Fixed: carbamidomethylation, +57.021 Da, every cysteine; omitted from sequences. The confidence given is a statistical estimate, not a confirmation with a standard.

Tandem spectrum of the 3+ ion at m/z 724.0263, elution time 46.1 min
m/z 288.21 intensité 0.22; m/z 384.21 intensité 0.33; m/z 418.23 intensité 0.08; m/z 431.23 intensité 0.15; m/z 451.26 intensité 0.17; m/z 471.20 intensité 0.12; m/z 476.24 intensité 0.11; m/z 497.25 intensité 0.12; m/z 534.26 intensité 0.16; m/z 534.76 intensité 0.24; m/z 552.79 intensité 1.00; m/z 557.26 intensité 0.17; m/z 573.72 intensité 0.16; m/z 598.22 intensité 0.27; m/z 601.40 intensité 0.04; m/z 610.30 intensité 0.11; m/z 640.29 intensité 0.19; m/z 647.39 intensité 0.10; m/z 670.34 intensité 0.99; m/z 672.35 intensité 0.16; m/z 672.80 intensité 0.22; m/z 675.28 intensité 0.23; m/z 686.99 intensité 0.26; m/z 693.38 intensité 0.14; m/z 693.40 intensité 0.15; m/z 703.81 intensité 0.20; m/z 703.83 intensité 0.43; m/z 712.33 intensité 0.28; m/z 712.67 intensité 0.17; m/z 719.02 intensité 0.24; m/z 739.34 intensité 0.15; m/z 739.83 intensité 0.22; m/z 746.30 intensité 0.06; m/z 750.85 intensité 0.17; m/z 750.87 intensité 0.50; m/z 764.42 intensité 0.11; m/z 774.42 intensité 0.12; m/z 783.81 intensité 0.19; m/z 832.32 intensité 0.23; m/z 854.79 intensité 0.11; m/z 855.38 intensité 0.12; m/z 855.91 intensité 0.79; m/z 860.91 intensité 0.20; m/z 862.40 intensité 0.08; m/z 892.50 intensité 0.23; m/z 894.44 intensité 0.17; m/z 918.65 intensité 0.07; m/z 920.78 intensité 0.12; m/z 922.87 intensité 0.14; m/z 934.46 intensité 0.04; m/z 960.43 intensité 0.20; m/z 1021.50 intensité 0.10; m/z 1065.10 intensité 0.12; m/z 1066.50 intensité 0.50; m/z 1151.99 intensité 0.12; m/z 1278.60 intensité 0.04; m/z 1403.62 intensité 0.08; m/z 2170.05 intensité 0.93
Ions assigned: 288.21 y2; 384.21 b7^2; 451.26 y3; 476.24 b9^2; 552.79 y9^2; 610.30 y10^2; 670.34 b6; 693.40 y5; 703.83 b13^2; 739.34 b14^2; 739.83 b14^2+i; 750.87 y13^2; 764.42 y6; 892.50 y7; 934.46 b9-NH3; 1066.50 b10; 1278.60 b12
Best hit: LHAHPNPPSDPDQALEYLR
Confidence: secure
Elemental formula: C96H144N28O30
Precursor mass error: -1.5 ppm
Share of listed intensity explained: 40%
Bond coverage: 9 of 18
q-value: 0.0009
Cleavage: one end was not made by the enzyme

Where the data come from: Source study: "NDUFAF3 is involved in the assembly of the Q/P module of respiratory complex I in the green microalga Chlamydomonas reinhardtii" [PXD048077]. Taxonomy: Chlamydomonas reinhardtii. Sample details: material: purified mitochondria; extract: immunoprecipitation eluate. The digesting enzyme was trypsin. Tandem mass spectra were obtained on Q Exactive.